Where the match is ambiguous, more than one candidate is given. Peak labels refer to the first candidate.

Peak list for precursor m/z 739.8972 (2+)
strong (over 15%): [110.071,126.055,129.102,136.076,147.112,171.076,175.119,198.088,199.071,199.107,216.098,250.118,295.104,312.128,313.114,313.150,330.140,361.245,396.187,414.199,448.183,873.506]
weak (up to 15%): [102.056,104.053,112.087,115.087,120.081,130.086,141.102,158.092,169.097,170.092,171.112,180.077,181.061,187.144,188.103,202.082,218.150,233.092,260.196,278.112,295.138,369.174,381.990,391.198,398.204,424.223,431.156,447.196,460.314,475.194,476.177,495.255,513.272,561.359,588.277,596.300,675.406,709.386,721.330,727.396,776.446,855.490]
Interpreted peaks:
147.112 y1
260.196 y2
361.245 y3
460.314 y4
561.359 y5
675.406 y6
776.446 y7
873.506 y8
216.098 b2
330.140 b3
129.102 y1-H2O
130.086 y1-NH3
855.490 y8-H2O
198.088 b2-H2O
199.071 b2-NH3
312.128 b3-H2O
313.114 b3-NH3
475.194 b4-H2O
476.177 b4-NH3
588.277 b5-H2O
188.103 a2
171.112 internal-PT-CO
199.107 internal-PT
202.082 internal-SN
250.118 internal-NY-CO
278.112 internal-NY
295.138 internal-PTN-H2O
313.150 internal-PTN
391.198 internal-NYL
414.199 internal-PTNT
136.076 imm(Y)
Putative peptide: QSNYLPTNTVTLK
Est. probability: 99%
Molecular formula: C65H107N17O22
Calculated mass: 1477.7777 Da
Precursor error: +1.5 ppm
Bonds covered: 10 of 12
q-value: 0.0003
Protein: Protein Flattop homolog (CFAP126, A8IVJ1)
Precursor neutral mass: 1477.780 Da

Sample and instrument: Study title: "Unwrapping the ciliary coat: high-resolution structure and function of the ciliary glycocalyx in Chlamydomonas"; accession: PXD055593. Biological source: Chlamydomonas reinhardtii. The sample: strain: M32; genotype: wild type; material: isolated cilia. The proteins underwent trypsin digestion. The measurements used Q Exactive HF as the mass spectrometer and HCD for fragmentation.